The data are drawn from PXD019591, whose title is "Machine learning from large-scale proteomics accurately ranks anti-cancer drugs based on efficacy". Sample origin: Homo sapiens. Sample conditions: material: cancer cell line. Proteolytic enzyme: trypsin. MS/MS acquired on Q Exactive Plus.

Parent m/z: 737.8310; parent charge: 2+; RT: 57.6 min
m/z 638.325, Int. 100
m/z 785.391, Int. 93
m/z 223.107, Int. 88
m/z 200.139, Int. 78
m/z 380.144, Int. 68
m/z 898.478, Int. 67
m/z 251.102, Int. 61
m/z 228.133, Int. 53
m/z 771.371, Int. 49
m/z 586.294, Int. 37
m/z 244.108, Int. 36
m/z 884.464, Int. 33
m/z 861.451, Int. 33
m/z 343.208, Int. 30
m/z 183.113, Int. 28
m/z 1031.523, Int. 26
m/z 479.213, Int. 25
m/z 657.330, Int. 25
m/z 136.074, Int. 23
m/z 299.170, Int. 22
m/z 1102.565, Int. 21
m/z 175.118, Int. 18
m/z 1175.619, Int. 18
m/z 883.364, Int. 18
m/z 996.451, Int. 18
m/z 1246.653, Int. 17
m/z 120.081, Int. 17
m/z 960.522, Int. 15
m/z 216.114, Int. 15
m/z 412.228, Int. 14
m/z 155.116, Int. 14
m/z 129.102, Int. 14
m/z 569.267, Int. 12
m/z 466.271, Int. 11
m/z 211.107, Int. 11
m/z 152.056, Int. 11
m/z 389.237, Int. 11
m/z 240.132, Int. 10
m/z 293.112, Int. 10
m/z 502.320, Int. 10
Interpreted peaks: 175.12 y1 +R, 343.21 y3 +PA, 883.36 y7, 996.45 y8 +L, 251.10 b2 +SY, 380.14 b3 +E, 479.21 b4 +V, 412.23 y4-H3PO4, 638.33 y6-H3PO4, 785.39 y7-H3PO4, 898.48 y8-H3PO4, 223.11 a2, 293.11 int(YE), 120.08 Imm-F, 136.07 Imm-Y
Leading candidate: SYEVLFPES(ph)PAR (99%)
PTMs: phosphorylation on S9 | Elemental formula: C64H96N15O23P | Cleavages seen: 6 of 11 | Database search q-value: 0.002 | Source protein: Histone-lysine N-methyltransferase 2D (KMT2D, O14686) | Taxon: Homo sapiens | Peptide ends: one end was not made by the enzyme